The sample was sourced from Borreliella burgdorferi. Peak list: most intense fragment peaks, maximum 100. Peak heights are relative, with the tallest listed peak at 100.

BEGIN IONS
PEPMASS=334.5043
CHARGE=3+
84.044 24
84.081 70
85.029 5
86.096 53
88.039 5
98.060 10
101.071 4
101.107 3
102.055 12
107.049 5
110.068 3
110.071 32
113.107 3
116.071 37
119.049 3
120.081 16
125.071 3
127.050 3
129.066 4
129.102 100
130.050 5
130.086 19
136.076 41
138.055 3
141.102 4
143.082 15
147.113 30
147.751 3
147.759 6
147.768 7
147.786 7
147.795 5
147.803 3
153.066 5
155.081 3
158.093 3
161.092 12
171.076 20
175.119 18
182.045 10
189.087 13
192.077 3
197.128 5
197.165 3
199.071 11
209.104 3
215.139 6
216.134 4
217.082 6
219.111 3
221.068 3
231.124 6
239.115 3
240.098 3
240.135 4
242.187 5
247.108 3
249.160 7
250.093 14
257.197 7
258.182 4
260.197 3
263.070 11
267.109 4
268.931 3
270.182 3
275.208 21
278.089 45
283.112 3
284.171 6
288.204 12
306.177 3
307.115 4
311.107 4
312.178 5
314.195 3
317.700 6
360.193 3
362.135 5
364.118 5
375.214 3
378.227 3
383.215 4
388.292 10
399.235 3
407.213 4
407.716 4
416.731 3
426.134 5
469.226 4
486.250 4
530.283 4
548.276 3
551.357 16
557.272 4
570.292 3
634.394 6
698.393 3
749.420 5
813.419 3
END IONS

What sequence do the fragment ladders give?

The precursor ion (m/z 334.5043, charge 3+) has a neutral mass of 1000.491 Da.

y series read C-terminus first; origin at water plus a proton (19.018):
y1 147.113: +128.095 = K
y2 275.208: +128.095 = K
y3 388.292: +113.084 = L/I
y4 551.357: +163.065 = Y
y5 698.393: +147.036 = M(+15.99)
y6 813.419: +115.026 = D
From the final y ion to the whole peptide (MH+): 188.08 = a gap that could be G + M, or S + T

From these steps alone: {188.08}DM[Oxidation]YLKK. Any L could be I.

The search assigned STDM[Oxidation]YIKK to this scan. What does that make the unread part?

188.08 = ST (calculated 188.080)
The whole peptide comes to 1000.490 Da, against 1000.491 measured.

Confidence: very strong
What each peak is: y1-H2O (129.102) | imm K-NH3 (84.081) | imm L/I (86.096) | imm Y (136.076) | y1 (147.113) | y2 (275.208) | b2-H2O (171.076) | y1-NH3 (130.086) | y4 (551.357) | b2 (189.087) | a2 (161.092) | y3 (388.292) | y2-H2O (257.197) | y5-CH4SO (634.394) | DM[Oxidation]Y internal (426.134) | imm D (88.039) | y6-CH4SO (749.420) | TDM[Oxidation] internal (364.118) | y2-NH3 (258.182) | y6++ (407.213) | y6-CH4SO++ (375.214) | y6 (813.419) | y5 (698.393) | imm K (101.107)